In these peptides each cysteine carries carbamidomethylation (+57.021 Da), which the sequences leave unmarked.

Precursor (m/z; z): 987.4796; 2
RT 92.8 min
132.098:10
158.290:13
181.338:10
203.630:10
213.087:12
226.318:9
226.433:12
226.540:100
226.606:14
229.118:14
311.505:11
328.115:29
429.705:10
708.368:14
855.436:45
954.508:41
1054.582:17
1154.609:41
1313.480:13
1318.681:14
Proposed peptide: IDTPDDYTVVFTFSTPR 90%
Mods: none
Elemental formula: C90H132N20O30
Theoretical neutral mass: 1972.9418 Da
Precursor error: +1.4 ppm
Explained intensity: 42%
Bonds covered: 5 of 16
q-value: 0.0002
Species: Fervidobacterium gondwanense
Peak annotations:
| m/z | ion |
|---|---|
| 229.118 | b2 |
| 328.115 | int PDD |
| 708.368 | y6 |
| 855.436 | y7 |
| 954.508 | y8 |
| 1154.609 | y10 |

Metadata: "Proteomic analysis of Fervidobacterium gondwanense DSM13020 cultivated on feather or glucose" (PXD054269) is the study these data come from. Derived from Fervidobacterium gondwanense DSM 13020. Sample details: strain: DSM 13020; genome: CP126501. Peptides were produced with trypsin as the protease. Tandem mass spectra were obtained on Orbitrap Exploris 480.